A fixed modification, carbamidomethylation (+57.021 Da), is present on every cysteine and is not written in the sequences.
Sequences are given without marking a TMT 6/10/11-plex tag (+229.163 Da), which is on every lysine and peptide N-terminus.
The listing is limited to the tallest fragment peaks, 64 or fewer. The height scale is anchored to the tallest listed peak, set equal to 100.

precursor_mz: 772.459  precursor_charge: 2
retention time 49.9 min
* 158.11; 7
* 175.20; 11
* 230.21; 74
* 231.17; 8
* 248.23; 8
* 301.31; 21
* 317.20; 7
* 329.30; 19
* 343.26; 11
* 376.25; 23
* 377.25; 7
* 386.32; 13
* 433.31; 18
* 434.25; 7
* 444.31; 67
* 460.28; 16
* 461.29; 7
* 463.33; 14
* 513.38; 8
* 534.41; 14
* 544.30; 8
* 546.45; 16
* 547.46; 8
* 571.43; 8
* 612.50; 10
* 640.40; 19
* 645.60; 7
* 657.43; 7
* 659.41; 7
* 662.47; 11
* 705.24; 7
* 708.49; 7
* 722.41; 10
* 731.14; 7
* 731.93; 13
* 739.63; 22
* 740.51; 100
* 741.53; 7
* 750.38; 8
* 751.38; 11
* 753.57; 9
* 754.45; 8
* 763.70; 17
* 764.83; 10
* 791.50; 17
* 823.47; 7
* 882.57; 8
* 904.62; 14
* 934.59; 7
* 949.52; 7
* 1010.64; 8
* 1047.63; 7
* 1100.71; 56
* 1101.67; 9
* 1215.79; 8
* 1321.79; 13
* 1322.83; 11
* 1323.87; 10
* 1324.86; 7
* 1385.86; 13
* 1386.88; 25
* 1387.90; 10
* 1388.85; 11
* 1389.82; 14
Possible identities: {"VDPVIEQASK": "99%"}
Molecular formula: C63[13C]8H120N14[15N]2O21
Intensity explained: 38%
Backbone bonds with an ion: 8 of 9
Neutral mass: 1542.903 Da
Order not fixed by the main ion series: P3-V4
Assignments:
- b2, 444.31
- y8, 1100.71
- y1, 376.25
- a1, 301.31
- b1, 329.30
- b4, 640.40
- y5, 791.50
- prec-H2O^2, 763.70
- y2, 463.33
- y3, 534.41
- y6, 904.62
- y4, 662.47
- a4, 612.50
- y8 iso1, 1101.67
- b5, 753.57
- y9, 1215.79
- b7, 1010.64
- b6, 882.57
- a3, 513.38
- y1 iso1, 377.25

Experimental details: Sampled organism(s): Homo sapiens. Proteins were cut into peptides with trypsin. Acquisition details: instrument Orbitrap Fusion, fragmentation HCD. MS2 resolution: low (0.5 m/z tolerance).